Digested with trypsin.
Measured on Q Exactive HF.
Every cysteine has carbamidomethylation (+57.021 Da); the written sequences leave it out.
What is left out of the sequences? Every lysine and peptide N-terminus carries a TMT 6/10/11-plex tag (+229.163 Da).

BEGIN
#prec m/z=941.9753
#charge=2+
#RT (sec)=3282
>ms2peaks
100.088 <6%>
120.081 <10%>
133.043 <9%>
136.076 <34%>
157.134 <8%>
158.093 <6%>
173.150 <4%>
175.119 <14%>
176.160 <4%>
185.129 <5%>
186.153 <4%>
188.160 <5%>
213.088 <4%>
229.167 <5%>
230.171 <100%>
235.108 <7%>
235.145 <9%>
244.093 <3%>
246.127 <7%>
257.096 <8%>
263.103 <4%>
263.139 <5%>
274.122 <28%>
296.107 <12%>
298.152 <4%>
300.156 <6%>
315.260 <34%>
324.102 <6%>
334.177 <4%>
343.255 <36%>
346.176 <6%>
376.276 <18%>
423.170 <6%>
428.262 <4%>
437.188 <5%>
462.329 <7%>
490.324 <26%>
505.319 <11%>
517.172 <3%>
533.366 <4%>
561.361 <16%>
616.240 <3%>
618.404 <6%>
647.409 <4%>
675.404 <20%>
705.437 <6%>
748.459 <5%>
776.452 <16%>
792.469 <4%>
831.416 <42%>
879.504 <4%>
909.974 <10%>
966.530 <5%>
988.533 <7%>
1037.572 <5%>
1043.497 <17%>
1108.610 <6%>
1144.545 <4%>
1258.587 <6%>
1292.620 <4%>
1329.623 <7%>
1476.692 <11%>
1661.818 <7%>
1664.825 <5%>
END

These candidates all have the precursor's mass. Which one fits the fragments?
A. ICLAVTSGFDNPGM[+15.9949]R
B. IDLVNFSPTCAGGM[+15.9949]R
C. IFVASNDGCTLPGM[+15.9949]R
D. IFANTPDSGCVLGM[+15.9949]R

Option: D; peptide: IFANTPDSGCVLGM[+15.9949]R.

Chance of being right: 0.99
What each peak is: {"immonium F": 120.08, "immonium C(cam)": 133.04, "y1-NH3": 158.09, "y1": 175.12, "whole tag": 230.17, "a1": 315.26, "b1": 343.26, "y4-CH4SO": 428.26, "a2": 462.33, "b2": 490.32, "PDSGC internal": 517.17, "a3": 533.37, "b3": 561.36, "PDSGCV internal": 616.24, "a4": 647.41, "b4": 675.40, "a5": 748.46, "b5": 776.45, "y8-CH4SO": 831.42, "parent-CH4SO 2+": 909.97, "b7": 988.53, "y10-CH4SO": 1043.50, "y11-CH4SO": 1144.55, "y12-CH4SO": 1258.59, "b10": 1292.62, "y13-CH4SO": 1329.62, "y14-CH4SO": 1476.69}